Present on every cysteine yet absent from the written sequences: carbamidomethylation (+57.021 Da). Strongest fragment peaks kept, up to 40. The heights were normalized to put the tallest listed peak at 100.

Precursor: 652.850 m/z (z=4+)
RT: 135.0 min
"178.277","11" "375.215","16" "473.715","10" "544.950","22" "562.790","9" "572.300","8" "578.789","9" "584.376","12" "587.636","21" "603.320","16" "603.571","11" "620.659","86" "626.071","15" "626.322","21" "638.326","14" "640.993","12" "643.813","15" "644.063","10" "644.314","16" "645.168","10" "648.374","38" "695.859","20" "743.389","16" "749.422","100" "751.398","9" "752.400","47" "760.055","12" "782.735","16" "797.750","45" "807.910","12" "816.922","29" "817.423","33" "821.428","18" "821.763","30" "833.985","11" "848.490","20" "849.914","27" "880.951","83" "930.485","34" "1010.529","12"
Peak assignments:
| m/z | ion |
|---|---|
| 648.374 | y6 |
| 749.422 | y7 +T |
| 375.215 | y7(2+) |
| 848.490 | y8 +V |
| 695.859 | b11(2+) |
| 752.400 | b12(2+) +I |
| 816.922 | b13(2+) +E |
| 544.950 | b13(3+) |
| 880.951 | b14(2+) +Q |
| 587.636 | b14(3+) |
| 930.485 | b15(2+) +V |
| 620.659 | b15(3+) |
| 760.055 | b19(3+) |
| 797.750 | b20(3+) +L |
| 821.428 | b21(3+) +A |
| 584.376 | y6-64 |
| 743.389 | b12-18(2+) |
| 807.910 | b13-18(2+) |
| 817.423 | b13(2+) isotope |
| 821.763 | b21(3+) isotope |
Call: VRYLEEERPFAIEQVTGM[Oxidation]LLAK (90%)
Formula: C117H190N30O35S | Monoisotopic mass: 2607.3731 Da | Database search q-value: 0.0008 | Protein match: Heat shock 70 kDa protein 4L (Hspa4l, P48722) | Protein positions: 103-124

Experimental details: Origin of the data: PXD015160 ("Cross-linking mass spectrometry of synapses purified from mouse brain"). Organism of origin: Mus musculus. Synaptosomes cross-linked with 1 mM DSSO, urea denaturation, DTT/iodoacetamide, Lys-C and trypsin digestion, C18 desalting, SCX fractionation; C18 reversed-phase LC, Orbitrap Fusion CID-MS2-MS3-ETD-MS2. Conditions of this sample: material: hippocampal synaptosomes; treatment: DSSO cross-linking. Protease used: trypsin. Acquired on LTQ Orbitrap with CID.